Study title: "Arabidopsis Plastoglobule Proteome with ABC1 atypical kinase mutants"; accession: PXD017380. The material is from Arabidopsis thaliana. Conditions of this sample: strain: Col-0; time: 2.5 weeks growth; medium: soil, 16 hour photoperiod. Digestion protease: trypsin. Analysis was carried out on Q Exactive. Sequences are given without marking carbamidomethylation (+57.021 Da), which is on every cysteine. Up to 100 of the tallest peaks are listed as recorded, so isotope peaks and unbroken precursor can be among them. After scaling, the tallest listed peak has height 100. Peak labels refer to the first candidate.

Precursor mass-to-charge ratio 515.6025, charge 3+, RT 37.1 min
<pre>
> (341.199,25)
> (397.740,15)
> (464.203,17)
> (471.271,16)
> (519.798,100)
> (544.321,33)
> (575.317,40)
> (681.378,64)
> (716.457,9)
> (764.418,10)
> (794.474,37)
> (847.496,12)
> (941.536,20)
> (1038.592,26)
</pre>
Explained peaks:
| m/z | ion |
|---|---|
| 544.321 | y5 |
| 681.378 | y6 +H |
| 341.199 | y6²⁺ |
| 794.474 | y7 +L |
| 397.740 | y7²⁺ |
| 941.536 | y8 +F |
| 471.271 | y8²⁺ |
| 1038.592 | y9 +P |
| 519.798 | y9²⁺ |
| 575.317 | y10-H2O²⁺ |
Sequence: ETFEPFLHQLGAR
Assignment confidence: 90%
PTMs: none; Theoretical neutral mass: 1543.7783 Da; Precursor mass error: +4.7 ppm; Matched intensity: 89%; Bonds covered: 5 of 12; Residues the ladder does not order: E1-E4, Q9-R13